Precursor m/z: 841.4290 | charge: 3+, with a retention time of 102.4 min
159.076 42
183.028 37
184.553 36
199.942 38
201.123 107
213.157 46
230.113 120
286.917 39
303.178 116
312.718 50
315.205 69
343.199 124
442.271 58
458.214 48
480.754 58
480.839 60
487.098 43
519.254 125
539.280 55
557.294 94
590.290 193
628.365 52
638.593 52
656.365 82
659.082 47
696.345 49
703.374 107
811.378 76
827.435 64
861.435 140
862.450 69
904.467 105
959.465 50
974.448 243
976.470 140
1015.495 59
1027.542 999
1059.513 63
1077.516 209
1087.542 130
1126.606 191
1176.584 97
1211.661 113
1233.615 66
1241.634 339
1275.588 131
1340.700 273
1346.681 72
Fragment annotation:
- 303.178: y2 +QR
- 519.254: y4 +TD
- 590.290: y5 +A
- 703.374: y6 +L
- 861.435: y8 +GT
- 976.470: y9 +D
- 1077.516: y10 +T
- 201.123: b2 +LS
- 904.467: b8
- 1176.584: b11 +QGS
- 1233.615: b12 +G
- 1346.681: b13 +L
- 1059.513: y10-H2O
- 1015.495: b9-NH3
- 343.199: GTLA internal
Shortlist:
- LSSFLEQVQGSGLVTDGTLATDQR (0.99)
PTMs: none | Calculated mass: 2521.2660 Da | Mass error: -0.3 ppm | Bonds covered: 12 of 23 | Measured neutral mass: 2521.265 Da | Order not fixed by the main ion series: L1-S2, S3-V8, Q9-S11, G17-T18, T21-D22, Q23-R24

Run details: The sample originates from Sus scrofa. Recorded for this sample: material: vocal fold; treatment: decellularized. The proteins had been digested by trypsin. What were the spectra measured on? Orbitrap Fusion.